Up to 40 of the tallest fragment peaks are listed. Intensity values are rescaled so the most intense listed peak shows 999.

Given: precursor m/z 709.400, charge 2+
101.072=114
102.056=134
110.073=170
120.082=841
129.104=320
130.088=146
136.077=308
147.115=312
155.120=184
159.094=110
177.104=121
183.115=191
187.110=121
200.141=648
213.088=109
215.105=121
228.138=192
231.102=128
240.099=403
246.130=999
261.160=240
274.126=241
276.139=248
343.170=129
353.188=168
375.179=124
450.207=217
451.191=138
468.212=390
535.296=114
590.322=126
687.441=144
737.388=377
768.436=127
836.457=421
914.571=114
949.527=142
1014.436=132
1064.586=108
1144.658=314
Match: C[Carbamidomethyl]ITEQVLTLVNK
Reliability: 80%
Competing matches: something else (prob. 20%)
Precursor neutral mass: 1416.785 Da
Peak labels: Q immonium 101.07, E immonium 102.06, y(1)-H2O 129.10, y(1)-NH3 130.09, y(1) 147.12, a(2) 246.13, y(2) 261.16, b(2) 274.13, b(3) 375.18, y(6) 687.44, y(8) 914.57, y(10) 1144.66

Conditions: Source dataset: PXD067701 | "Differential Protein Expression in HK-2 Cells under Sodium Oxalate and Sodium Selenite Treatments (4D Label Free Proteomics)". Taxon: Homo sapiens. Sample details: strain: HK-2; material: cells; treatment: sodium oxalate. Enzyme used for proteolysis: trypsin. Setup: Q Exactive, HCD.